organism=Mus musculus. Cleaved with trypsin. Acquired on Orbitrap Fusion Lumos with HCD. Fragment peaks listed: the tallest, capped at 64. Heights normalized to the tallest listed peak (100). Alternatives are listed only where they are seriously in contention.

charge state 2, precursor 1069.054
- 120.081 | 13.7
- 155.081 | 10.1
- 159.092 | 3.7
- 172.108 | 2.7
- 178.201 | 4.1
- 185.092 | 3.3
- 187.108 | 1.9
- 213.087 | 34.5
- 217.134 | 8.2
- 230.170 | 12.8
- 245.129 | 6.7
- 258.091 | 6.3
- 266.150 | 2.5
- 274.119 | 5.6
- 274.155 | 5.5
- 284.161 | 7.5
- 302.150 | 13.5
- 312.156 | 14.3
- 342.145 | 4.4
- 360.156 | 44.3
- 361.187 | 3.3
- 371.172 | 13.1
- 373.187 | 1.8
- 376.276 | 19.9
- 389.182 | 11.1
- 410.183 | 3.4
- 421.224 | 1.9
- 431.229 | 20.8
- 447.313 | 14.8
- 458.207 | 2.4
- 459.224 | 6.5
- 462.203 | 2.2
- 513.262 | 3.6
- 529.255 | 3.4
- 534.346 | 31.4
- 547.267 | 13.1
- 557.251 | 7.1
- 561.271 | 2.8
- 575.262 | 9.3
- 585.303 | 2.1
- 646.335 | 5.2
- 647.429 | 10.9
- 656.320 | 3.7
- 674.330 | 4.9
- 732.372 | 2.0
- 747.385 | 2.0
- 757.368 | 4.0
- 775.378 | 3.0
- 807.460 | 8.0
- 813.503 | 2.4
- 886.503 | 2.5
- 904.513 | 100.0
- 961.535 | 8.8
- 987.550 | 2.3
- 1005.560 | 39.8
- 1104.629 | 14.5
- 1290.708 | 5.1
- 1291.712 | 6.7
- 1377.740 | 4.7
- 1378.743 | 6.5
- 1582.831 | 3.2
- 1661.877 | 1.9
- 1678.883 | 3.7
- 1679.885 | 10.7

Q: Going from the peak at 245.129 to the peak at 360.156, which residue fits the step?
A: The gap is 115.027, which matches aspartate (D), residue mass 115.027.

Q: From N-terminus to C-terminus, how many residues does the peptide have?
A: It contains 17 residues.

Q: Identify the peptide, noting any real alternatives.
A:
- FPDVPGFSWVTPC(cam)ISAK(tmt) | almost certain, 99%

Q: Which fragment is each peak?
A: 120.081 imm(F) | 155.081 int PG | 159.092 imm(W) | 185.092 int PD-CO | 213.087 int PD | 217.134 a2+ | 230.170 whole tag | 245.129 b2+ | 258.091 int PC(cam) | 274.119 int SW | 302.150 int PGF | 312.156 int PDV | 342.145 b3-H2O+ | 360.156 b3+ | 371.172 int PC(cam)I | 373.187 int SWV | 376.276 y1+ | 389.182 int PGFS | 431.229 a4+ | 447.313 y2+ | 458.207 int VTPC(cam) | 459.224 b4+ | 534.346 y3+ | 575.262 int PGFSW | 647.429 y4+ | 674.330 int PGFSWV | 807.460 y5+ | 886.503 y6-H2O+ | 904.513 y6+ | 987.550 y7-H2O+ | 1005.560 y7+ | 1104.629 y8+ | 1290.708 y9+ | 1291.712 y9+ 13C | 1377.740 y10+ | 1378.743 y10+ 13C | 1678.883 y13+